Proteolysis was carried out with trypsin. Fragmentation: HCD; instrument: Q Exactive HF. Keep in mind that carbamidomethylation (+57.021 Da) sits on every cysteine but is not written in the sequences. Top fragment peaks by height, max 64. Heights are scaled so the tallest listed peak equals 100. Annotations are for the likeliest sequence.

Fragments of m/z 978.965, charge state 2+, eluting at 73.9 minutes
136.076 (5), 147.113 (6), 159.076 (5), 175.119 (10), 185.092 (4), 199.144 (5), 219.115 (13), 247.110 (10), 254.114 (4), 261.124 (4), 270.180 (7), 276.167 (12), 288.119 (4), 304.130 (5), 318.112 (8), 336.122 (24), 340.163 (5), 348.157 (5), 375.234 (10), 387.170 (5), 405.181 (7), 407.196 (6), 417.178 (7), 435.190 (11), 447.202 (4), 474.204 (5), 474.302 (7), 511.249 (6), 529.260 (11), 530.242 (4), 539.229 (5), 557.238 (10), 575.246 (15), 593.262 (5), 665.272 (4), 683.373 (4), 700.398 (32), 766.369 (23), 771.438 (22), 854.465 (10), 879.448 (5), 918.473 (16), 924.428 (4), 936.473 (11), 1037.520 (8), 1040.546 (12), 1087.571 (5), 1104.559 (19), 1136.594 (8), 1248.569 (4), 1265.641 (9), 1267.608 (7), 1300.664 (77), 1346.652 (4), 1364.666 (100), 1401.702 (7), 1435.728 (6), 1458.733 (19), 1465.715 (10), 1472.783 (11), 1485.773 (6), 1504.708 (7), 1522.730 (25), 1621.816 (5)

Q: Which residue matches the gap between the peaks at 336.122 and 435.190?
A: The two peaks differ by 99.068; this matches valine (V), residue mass 99.068.

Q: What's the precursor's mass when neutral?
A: Result 1955.915 Da; calc: (m/z − 1.00728) × 2.

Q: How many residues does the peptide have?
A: 17 residues long.

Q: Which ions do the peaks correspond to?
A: imm Y (136.076) | int. GT (159.076) | y1 (175.119) | int. VV (199.144) | int. M(+15.99)V-CO (219.115) | int. M(+15.99)V (247.110) | int. PY (261.124) | y2 (276.167) | int. M(+15.99)VG (304.130) | b3-H2O (318.112) | b3 (336.122) | int. TM(+15.99)V (348.157) | y3 (375.234) | int. TM(+15.99)VG (405.181) | a4 (407.196) | b4-H2O (417.178) | b4 (435.190) | int. PYW (447.202) | b5-H2O (474.204) | y4 (474.302) | b6-CH4SO (529.260) | b6-H2O (575.246) | b6 (593.262) | int. PYWM(+15.99)A (665.272) | y6-NH3 (683.373) | y6 (700.398) | y7 (771.438) | y8 (918.473) | y9-CH4SO (1040.546) | y9 (1104.559) | y10 (1267.608) | y11-CH4SO (1300.664) | y11-H2O (1346.652) | y11 (1364.666) | y13-CH4SO (1458.733) | y12 (1465.715) | y13-H2O (1504.708) | y13 (1522.730) | y14 (1621.816)

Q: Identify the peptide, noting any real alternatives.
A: STM(+15.99)VGTPYWM(+15.99)APEVVTR
Reliability: firm, 99%

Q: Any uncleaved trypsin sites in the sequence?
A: No missed sites.

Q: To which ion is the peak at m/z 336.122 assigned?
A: m/z 336.122 is assigned as b3, that is, the first 3 residues (STM), charge 1+.